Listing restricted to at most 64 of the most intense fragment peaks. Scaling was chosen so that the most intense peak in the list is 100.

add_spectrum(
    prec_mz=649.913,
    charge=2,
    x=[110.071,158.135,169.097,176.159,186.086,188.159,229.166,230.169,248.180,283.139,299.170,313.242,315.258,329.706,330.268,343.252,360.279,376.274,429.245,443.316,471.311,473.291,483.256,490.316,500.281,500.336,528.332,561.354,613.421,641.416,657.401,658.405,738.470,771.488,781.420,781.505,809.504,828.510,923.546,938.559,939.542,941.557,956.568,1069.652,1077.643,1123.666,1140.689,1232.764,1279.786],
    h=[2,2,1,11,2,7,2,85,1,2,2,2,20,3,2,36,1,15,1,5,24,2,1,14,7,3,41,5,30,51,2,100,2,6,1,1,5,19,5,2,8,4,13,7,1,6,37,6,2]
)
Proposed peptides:
* [TMT6plex]-LQGLPANK[TMT6plex] - 0.99
Modifications: a TMT 6/10/11-plex tag on the N-terminus and a TMT 6/10/11-plex tag on K8
Molecular formula: C53[13C]8H105N13[15N]2O15
Calculated mass: 1297.8124 Da
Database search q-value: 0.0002
Measured neutral mass: 1297.811 Da
Residues whose order the peaks leave open: none
Peak assignments: 169.097 -> int. PA | 186.086 -> int. QG | 230.169 -> whole tag | 283.139 -> int. PAN | 299.170 -> int. QGL | 315.258 -> a1 | 329.706 -> y4^2+ | 343.252 -> b1 | 376.274 -> y1 | 443.316 -> a2 | 471.311 -> b2 | 473.291 -> y2-NH3 | 490.316 -> y2 | 500.336 -> a3 | 528.332 -> b3 | 561.354 -> y3 | 613.421 -> a4 | 641.416 -> b4 | 658.405 -> y4 | 738.470 -> b5 | 771.488 -> y5 | 781.505 -> a6 | 809.504 -> b6 | 828.510 -> y6 | 923.546 -> b7 | 939.542 -> y7-NH3 | 956.568 -> y7

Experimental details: The sample was prepared from Nematostella vectensis. Experimental condition: material: decellularized mesoglea (extracellular matrix). Proteins were subjected to digestion with trypsin. Source instrument: Q Exactive.